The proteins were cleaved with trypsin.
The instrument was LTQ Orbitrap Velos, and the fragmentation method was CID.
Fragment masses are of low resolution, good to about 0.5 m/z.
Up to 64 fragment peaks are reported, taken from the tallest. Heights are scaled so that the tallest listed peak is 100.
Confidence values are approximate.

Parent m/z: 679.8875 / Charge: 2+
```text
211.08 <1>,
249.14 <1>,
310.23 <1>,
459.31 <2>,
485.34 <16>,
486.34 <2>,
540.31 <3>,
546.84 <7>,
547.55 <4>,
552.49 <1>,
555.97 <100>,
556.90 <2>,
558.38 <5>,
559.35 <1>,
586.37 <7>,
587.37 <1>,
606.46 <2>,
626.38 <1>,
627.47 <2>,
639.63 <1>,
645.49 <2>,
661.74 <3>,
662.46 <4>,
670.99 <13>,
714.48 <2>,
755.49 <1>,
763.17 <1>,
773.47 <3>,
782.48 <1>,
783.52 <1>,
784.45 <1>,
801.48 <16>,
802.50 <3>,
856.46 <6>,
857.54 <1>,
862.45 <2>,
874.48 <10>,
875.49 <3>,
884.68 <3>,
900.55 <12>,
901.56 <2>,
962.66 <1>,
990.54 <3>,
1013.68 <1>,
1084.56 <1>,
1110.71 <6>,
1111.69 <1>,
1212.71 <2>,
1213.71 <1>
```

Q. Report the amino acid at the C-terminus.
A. Lysine, symbol K.

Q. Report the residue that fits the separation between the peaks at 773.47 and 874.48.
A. Subtraction gives 101.01, which matches the residue mass of threonine (T) (101.05).

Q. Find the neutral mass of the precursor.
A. Computed: 1357.760 Da. Method: (m/z − 1.00728) × 2.

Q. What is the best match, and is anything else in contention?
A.
1) FTPIVSQTPIQK: 99%

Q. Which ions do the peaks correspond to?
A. 485.34 -> y4 | 486.34 -> y4 isotope | 540.31 -> b5-18 | 546.84 -> y10-18(2+) | 555.97 -> y10(2+) | 558.38 -> b5 | 559.35 -> b5 isotope | 586.37 -> y5 | 587.37 -> y5 isotope | 670.99 -> prec-18(2+) | 714.48 -> y6 | 773.47 -> b7 | 801.48 -> y7 | 802.50 -> y7 isotope | 856.46 -> b8-18 | 874.48 -> b8 | 875.49 -> b8 isotope | 900.55 -> y8 | 901.56 -> y8 isotope | 1110.71 -> y10 | 1111.69 -> y10 isotope | 1212.71 -> b11 | 1213.71 -> b11 isotope

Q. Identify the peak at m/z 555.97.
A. m/z 555.97 is labelled y10(2+), which refers to the last 10 residues (PIVSQTPIQK), charge 2+.

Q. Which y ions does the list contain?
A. y4, y5, y6, y7, y8 and y10.

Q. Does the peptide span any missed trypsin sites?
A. No missed sites.

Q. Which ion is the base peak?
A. Identity of m/z 555.97: y10(2+) - the last 10 residues (PIVSQTPIQK), charge 2+.